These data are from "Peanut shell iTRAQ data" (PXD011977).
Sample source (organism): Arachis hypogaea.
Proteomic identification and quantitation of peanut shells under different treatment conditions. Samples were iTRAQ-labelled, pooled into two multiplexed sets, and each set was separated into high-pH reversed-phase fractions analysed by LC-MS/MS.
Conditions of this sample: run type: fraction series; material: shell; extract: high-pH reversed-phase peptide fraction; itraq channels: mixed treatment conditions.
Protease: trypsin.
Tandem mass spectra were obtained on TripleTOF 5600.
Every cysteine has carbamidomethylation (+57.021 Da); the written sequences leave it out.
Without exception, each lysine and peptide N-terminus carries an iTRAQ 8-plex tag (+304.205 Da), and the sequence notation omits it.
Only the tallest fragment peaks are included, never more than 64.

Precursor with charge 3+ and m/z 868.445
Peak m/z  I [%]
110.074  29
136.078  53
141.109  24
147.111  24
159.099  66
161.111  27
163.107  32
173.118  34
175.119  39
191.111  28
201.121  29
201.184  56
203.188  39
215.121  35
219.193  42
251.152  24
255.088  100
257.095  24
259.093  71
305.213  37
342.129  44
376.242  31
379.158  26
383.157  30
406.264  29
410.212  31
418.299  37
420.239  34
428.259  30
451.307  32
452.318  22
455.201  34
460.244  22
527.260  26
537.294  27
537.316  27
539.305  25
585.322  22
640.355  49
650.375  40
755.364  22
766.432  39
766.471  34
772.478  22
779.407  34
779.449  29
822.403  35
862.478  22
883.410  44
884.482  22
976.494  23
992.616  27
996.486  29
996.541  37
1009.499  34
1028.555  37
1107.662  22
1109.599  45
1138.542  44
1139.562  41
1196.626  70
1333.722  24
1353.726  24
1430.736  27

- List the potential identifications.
  TMLETEELGVSILQDLHSQR 99%

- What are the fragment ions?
  175.119 → y(1)
527.260 → y(4)
640.355 → y(5)
755.364 → y(6)
996.541 → y(8)
1109.599 → y(9)
1196.626 → y(10)
406.264 → b(1)
537.294 → b(2)
650.375 → b(3)
779.407 → b(4)
1009.499 → b(6)
1138.542 → b(7)
862.478 → b(5)-H2O